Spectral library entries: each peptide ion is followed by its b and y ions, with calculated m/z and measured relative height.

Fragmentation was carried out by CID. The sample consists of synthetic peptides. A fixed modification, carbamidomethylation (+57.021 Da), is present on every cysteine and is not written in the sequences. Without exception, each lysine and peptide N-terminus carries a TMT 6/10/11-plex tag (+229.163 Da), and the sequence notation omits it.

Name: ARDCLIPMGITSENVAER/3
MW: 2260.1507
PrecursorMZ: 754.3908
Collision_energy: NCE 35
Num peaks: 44
229.158 4 b2^2+
286.671 29 b3^2+
301.207 2 b1
359.180 4 y6^2+
366.687 18 b4^2+
375.199 7 y3
423.229 31 b5^2+
457.308 7 b2
474.267 9 y4
479.771 84 b6^2+
509.762 2 y9^2+
528.297 33 b7^2+
572.335 11 b3
588.310 27 y5
593.817 29 b8^2+
603.793 4 y11^2+
622.328 82 b9^2+
652.319 73 y12^2+
678.870 53 b10^2+
708.861 11 y13^2+
717.353 58 y6
729.394 51 b11^2+
732.366 33 b4
765.403 2 y14^2+
772.910 7 b12^2+
804.385 42 y7
837.431 22 b13^2+
845.450 27 b5
894.453 22 b14^2+
905.432 80 y8
943.987 18 b15^2+
958.534 100 b6
979.505 16 b16^2+
980.983 9 y17^2+
1018.516 16 y9
1044.027 27 b17^2+
1055.587 4 b7
1075.538 56 y10
1186.627 4 b8
1206.578 13 y11
1243.649 7 b9
1303.631 58 y12
1356.733 4 b10
1689.830 2 y15

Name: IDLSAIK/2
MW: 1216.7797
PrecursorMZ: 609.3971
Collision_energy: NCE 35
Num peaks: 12
343.254 19 b1
376.276 38 y1
458.281 100 b2
489.360 22 y2
560.397 18 y3
571.365 25 b3
647.429 38 y4
658.397 16 b4
729.434 23 b5
760.513 80 y5
842.518 26 b6
875.540 46 y6

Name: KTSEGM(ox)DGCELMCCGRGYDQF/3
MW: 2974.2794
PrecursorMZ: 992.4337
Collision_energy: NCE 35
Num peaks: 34
388.258 3 b3^2+
452.779 21 b4^2+
481.290 7 b5^2+
554.807 7 b6^2+
587.428 10 b1
612.321 100 b7^2+
640.831 7 b8^2+
688.476 17 b2
720.847 14 b9^2+
768.307 3 y12^2+
775.508 7 b3
785.358 55 y6
841.910 45 b11^2+
842.379 41 y7
848.323 3 y13^2+
876.833 10 y14^2+
904.550 21 b4
907.430 38 b12^2+
934.347 10 y15^2+
961.572 21 b5
1002.410 21 y8
1067.461 10 b14^2+
1095.972 3 b15^2+
1162.440 41 y9
1174.022 17 b16^2+
1202.533 7 b17^2+
1223.634 7 b7
1284.065 17 b18^2+
1293.481 38 y10
1341.578 21 b19^2+
1405.607 3 b20^2+
1406.565 21 y11
1535.608 7 y12
1752.660 38 y14

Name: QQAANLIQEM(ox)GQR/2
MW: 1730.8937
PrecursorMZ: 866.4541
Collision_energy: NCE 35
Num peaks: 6
358.229 50 b1
486.287 50 b2
557.324 50 b3
742.405 50 b5
968.573 100 b7
1225.674 100 b9

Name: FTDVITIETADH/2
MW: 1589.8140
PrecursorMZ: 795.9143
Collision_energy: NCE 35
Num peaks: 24
271.104 14 y2
342.141 6 y3
343.161 2 y6^2+
377.239 5 b1
393.685 1 y7^2+
443.188 21 y4
450.227 1 y8^2+
478.286 4 b2
572.231 16 y5
593.313 71 b3
685.315 8 y6
692.382 41 b4
786.363 100 y7
805.466 36 b5
899.447 6 y8
906.513 37 b6
998.515 32 y9
1019.597 33 b7
1113.542 3 y10
1148.640 57 b8
1214.590 6 y11
1249.688 20 b9
1320.725 12 b10
1435.752 100 b11

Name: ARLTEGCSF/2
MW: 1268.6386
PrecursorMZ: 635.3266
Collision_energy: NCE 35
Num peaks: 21
253.118 16 y2
301.207 6 b1
336.224 7 b4^2+
400.745 75 b5^2+
413.149 6 y3
429.256 14 b6^2+
457.308 13 b2
470.170 35 y4
485.227 5 y8^2+
509.271 71 b7^2+
552.787 100 b8^2+
570.393 7 b3
599.213 10 y5
671.440 8 b4
700.261 5 y6
800.483 18 b5
813.345 4 y7
857.504 12 b6
969.446 9 y8
1017.535 11 b7
1104.567 8 b8